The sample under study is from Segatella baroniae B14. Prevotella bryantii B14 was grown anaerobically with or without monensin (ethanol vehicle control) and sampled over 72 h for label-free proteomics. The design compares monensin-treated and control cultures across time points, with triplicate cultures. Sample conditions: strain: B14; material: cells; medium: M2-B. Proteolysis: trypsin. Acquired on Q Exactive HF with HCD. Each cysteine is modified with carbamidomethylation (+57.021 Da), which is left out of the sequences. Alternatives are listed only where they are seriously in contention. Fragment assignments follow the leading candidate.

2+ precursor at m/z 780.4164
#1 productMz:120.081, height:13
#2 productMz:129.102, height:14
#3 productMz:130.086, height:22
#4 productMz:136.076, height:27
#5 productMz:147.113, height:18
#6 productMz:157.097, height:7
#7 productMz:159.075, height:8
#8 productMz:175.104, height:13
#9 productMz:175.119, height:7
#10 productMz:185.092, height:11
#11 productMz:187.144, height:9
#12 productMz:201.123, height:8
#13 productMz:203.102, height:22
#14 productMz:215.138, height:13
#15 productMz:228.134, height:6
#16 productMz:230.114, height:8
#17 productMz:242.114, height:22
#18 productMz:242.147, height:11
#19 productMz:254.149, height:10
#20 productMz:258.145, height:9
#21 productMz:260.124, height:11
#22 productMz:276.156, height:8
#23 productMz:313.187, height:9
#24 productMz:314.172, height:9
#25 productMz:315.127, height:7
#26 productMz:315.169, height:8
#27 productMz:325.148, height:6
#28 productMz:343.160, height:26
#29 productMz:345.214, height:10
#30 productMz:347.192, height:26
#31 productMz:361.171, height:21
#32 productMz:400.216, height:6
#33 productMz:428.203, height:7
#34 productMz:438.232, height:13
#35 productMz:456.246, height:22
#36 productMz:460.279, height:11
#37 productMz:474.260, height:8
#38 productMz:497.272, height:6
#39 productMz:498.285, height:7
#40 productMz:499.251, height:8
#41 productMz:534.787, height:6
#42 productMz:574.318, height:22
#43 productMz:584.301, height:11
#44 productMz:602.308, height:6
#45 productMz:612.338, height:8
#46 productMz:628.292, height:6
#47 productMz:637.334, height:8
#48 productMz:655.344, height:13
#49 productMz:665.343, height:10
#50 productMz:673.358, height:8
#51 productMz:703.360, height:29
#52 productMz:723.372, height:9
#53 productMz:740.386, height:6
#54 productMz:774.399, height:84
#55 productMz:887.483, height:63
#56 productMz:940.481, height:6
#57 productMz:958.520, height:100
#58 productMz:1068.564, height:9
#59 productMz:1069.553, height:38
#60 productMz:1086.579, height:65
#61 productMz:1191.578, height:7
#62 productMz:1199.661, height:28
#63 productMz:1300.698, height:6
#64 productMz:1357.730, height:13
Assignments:
- 147.113: y1+
- 276.156: y2+
- 347.192: y3+
- 460.279: y4+
- 574.318: y5+
- 703.360: y6+
- 774.399: y7+
- 887.483: y8+
- 958.520: y9+
- 1086.579: y10+
- 1199.661: y11+
- 1300.698: y12+
- 1357.730: y13+
- 203.102: b2+
- 260.124: b3+
- 361.171: b4+
- 474.260: b5+
- 602.308: b6+
- 129.102: y1-H2O+
- 130.086: y1-NH3+
- 258.145: y2-H2O+
- 1068.564: y10-H2O+
- 1069.553: y10-NH3+
- 534.787: y10-H2O++
- 185.092: b2-H2O+
- 242.114: b3-H2O+
- 343.160: b4-H2O+
- 456.246: b5-H2O+
- 584.301: b6-H2O+
- 655.344: b7-H2O+
- 159.075: internal-TG
- 187.144: internal-TL-CO
- 215.138: internal-TL
- 228.134: internal-NI
- 242.147: internal-LQ
- 313.187: internal-LQA
- 314.172: internal-IAE
- 315.127: internal-AEN
- 400.216: internal-GTLQ
Peptide call: TTGTLQAIAENIAEK
Certainty: almost certain
Other possibilities: none in contention
PTMs: none | Formula: C66H114N18O25 | Monoisotopic mass: 1558.8203 Da | Matched intensity: 78% | Bonds covered: 13 of 14 | Protein match: Flavodoxin (PBR_2474, D8DZB4) | Residues: 11-25 | Organism: Segatella baroniae | Observed mass: 1558.818 Da | Order not shown by the fragments: none